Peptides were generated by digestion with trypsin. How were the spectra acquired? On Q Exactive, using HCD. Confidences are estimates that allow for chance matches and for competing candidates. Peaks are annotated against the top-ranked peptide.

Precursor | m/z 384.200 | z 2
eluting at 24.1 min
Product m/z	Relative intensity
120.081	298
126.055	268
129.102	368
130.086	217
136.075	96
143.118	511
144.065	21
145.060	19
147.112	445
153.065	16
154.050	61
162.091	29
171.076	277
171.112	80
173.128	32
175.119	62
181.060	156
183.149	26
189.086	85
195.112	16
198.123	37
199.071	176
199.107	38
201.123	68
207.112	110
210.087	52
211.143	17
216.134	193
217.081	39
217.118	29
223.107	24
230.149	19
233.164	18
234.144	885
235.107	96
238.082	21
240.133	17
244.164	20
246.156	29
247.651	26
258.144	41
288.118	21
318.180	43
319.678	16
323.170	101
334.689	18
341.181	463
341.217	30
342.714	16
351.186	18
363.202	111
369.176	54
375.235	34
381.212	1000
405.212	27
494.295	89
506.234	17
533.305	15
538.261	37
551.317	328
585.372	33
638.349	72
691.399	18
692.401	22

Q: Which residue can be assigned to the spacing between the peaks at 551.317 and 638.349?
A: The gap comes to 87.032. The residue that fits is serine (S), residue mass 87.032.

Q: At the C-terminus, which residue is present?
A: K = lysine.

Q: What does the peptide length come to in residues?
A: 7 residues in total.

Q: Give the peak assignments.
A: 381.212 = y3, 234.144 = y2, 143.118 = internal GI-CO, 147.112 = y1, 129.102 = y1-H2O, 551.317 = y5, 120.081 = imm. F, 130.086 = y1-NH3, 216.134 = y2-H2O, 199.071 = b2-H2O, 363.202 = y3-H2O, 207.112 = internal FS-CO, 235.107 = internal FS, 494.295 = y4, 189.086 = a2, 171.112 = internal GI, 638.349 = y6, 369.176 = b4-H2O, 318.180 = internal GIF, 258.144 = internal SGI, 217.081 = b2, 217.118 = y2-NH3, 405.212 = internal SGIF, 247.651 = y4++, 145.060 = internal SG, 240.133 = internal SGI-H2O, 319.678 = y6++, 533.305 = y5-H2O

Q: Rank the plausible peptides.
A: ESGIFSK, probability 99%

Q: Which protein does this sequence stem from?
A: Dolichyl-diphosphooligosaccharide--protein glycosyltransferase subunit 1 (OST1, P41543), residues 71 to 77.

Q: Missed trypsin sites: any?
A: It has none.

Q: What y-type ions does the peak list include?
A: y1, y2, y3, y4, y5 and y6.

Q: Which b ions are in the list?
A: b2.